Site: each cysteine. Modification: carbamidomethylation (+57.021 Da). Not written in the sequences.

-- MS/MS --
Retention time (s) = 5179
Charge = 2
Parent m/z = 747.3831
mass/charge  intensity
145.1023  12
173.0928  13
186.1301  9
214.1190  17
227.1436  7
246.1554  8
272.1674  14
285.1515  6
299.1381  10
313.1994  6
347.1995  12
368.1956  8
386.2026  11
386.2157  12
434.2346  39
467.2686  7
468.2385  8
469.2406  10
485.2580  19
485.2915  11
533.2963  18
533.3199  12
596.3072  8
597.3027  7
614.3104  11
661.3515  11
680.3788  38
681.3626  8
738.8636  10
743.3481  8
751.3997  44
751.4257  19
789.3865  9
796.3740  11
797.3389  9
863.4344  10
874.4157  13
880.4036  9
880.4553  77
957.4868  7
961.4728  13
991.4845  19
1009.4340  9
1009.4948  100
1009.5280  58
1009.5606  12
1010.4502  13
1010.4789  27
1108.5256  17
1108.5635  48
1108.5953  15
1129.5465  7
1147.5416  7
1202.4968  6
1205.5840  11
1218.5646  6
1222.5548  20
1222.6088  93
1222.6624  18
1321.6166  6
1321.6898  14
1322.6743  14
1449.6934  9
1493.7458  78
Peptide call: TAVNVEEAFVSTAR
Match confidence: very strong, 99%
Precursor mass error: -0.4 ppm | Explained intensity: 57% | Backbone bonds with an ion: 11 of 13 | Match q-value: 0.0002
Marked peaks: y2 (246.1554); y3 (347.1995); y4 (434.2346); y5 (533.2963); y6 (680.3788); y7 (751.3997); y8 (880.4553); y9 (1009.4948); y10 (1108.5635); y11 (1222.6088); y12 (1321.6898); y12++ (661.3515); b2 (173.0928); b4 (386.2026); b6 (614.3104); b7 (743.3481); b9 (961.4728); b11 (1147.5416); y8-NH3 (863.4344); y9-H2O (991.4845); y11-NH3 (1205.5840); b4-H2O (368.1956); b5-H2O (467.2686); b5-NH3 (468.2385); b6-H2O (596.3072); b8-H2O (796.3740); b11-H2O (1129.5465); p-NH3++ (738.8636); internal VN (214.1190)

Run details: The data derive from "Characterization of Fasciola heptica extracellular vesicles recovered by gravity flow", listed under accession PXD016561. The sample was taken from Fasciola hepatica. The study characterises the protein cargo of extracellular vesicles released in vitro by adult Fasciola hepatica and isolated by a gravity flow dialysis method, comparing it with vesicles from differential centrifugation, and tests their immunomodulatory effects on murine dendritic cells. The deposited data are a shotgun proteomics identification of the gravity-flow vesicles. The sample: material: extracellular vesicles from excretory-secretory products; time: adult stage, 5 h culture; extract: gravity flow dialysis isolation. Enzyme: trypsin.